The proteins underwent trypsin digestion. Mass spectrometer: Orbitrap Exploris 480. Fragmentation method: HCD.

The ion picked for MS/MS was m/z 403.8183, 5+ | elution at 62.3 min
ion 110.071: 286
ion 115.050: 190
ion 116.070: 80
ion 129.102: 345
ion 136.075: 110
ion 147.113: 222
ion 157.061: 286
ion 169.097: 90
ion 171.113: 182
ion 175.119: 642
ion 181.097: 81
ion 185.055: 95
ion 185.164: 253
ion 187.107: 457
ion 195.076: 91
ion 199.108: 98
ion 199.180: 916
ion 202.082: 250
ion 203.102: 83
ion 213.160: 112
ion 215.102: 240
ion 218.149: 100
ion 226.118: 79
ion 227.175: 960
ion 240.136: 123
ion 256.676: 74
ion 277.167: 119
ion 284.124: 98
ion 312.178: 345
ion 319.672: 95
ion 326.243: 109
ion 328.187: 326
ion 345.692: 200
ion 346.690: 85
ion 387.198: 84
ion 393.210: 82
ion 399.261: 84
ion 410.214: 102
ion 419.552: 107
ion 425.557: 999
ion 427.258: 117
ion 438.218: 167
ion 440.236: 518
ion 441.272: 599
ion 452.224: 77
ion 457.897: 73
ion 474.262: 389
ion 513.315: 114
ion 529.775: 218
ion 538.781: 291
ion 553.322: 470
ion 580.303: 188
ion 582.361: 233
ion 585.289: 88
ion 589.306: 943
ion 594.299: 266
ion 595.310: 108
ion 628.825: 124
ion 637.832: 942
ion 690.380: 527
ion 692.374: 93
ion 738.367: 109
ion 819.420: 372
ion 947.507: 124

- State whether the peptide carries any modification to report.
  The answer is no.

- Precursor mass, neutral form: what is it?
  2014.055 Da, the result of (m/z minus 1.00728) times 5.

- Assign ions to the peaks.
  y10+++ = 425.56, b2 = 227.18, y9++ = 589.31, y10++ = 637.83, a2 = 199.18, y1 = 175.12, b4 = 441.27, y5 = 690.38, y3 = 440.24, y4 = 553.32, int. VS = 187.11, y7++ = 474.26, y6 = 819.42, y2 = 312.18, int. LVD = 328.19, y8++ = 538.78, Imm-H = 110.07, int. LV-CO = 185.16, int. SN = 202.08, int. VD = 215.10, y8-H2O++ = 529.78, y5++ = 345.69, y9-H2O++ = 580.30, int. PT-CO = 171.11, y10-H2O++ = 628.83, y7 = 947.51, y4++ = 277.17, int. LVDV = 427.26, int. LV = 213.16, b3 = 326.24, y12++ = 738.37, y6++ = 410.21, int. PT = 199.11, int. VS-H2O = 169.10, int. PTEKE = 585.29, y9+++ = 393.21, int. PT-H2O = 181.10

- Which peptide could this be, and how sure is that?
  1. ILVDVSNPTEKEHLQHR (confidence 0.99)